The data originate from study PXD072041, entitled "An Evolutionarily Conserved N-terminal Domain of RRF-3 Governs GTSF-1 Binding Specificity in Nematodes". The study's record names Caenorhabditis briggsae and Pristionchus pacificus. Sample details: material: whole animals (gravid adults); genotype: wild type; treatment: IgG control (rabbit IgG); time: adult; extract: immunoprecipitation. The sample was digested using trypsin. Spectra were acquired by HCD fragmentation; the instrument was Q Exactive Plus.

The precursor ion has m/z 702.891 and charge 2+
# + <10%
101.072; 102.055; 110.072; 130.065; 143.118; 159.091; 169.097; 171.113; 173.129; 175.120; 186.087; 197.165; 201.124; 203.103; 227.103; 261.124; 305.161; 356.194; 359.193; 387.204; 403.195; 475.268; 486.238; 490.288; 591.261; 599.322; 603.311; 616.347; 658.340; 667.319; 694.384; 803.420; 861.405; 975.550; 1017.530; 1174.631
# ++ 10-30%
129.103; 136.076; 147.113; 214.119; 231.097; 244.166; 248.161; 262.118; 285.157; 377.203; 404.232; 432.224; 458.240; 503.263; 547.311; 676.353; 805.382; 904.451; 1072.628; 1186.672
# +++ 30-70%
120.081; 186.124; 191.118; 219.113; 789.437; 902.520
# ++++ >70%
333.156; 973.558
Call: AFNVALIEGLETK (0.99)
PTMs: none
Molecular formula: C64H105N15O20
Calculated monoisotopic mass: 1403.7660 Da
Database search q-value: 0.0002
Source protein: Uncharacterized protein (WBGene00282326, A0A8R1Z6F4)
Species: Pristionchus pacificus
Order taken from the database: A1-F2
Annotation: 973.558 y9; 333.156 b3; 902.520 y8; 120.081 imm(F); 191.118 a2; 789.437 y7; 219.113 b2; 186.124 NV-CO internal; 676.353 y6; 547.311 y5; 432.224 b4; 1186.672 y11; 404.232 a4; 1072.628 y10; 214.119 NV internal; 231.097 ET internal; 248.161 y2; 147.113 y1; 262.118 FN internal; 503.263 b5; 129.103 y1-H2O; 285.157 NVA internal; 377.203 y3; 203.103 ET-CO internal; 616.347 b6; 486.238 b5-NH3; 171.113 VA internal; 143.118 VA-CO internal; 102.055 imm(E); 694.384 parent-NH3++; 599.322 b6-NH3; 658.340 y6-H2O; 475.268 a5; 490.288 y4; 305.161 a3; 359.193 y3-H2O